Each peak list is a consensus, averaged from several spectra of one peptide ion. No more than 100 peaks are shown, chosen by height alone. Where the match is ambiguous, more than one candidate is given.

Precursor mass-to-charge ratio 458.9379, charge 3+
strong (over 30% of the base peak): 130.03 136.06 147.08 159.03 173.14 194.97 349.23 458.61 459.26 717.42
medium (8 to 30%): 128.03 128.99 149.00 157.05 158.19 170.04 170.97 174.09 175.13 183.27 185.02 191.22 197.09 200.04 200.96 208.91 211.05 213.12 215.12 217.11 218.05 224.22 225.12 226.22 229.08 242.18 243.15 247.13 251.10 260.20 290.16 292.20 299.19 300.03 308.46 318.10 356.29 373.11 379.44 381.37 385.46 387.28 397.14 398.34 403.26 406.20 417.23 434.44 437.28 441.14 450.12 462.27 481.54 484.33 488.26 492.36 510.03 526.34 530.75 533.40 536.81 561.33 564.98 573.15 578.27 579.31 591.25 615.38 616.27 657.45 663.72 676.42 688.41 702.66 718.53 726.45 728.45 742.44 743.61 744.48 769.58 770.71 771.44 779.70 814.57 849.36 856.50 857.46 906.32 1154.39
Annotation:
* 147.08 = y1+ +K
* 260.20 = y2+ +L
* 373.11 = y3+ +L
* 615.38 = y5+ +IE
* 743.61 = y6+ +Q
* 814.57 = y7+ +A
* 292.20 = b2+ +YQ
* 349.23 = b3+ +G
* 462.27 = b4+ +L
* 561.33 = b5+ +V
* 437.28 = b8++ +AQI
* 128.99 = y1-H2O+
* 242.18 = y2-H2O+
* 484.33 = y4-H2O+
* 136.06 = immonium Y
* 744.48 = y6+ 13C
Interpretation: YQGLVAQIELLK [near certain]
Modified residues: none; Calculated monoisotopic mass: 1373.7919 Da; Species: Escherichia coli; Order not shown by the fragments: Y1-Q2

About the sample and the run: The specimen is from Escherichia coli. The spectra were recorded with HCD fragmentation. Fragment tolerance: 0.5 m/z.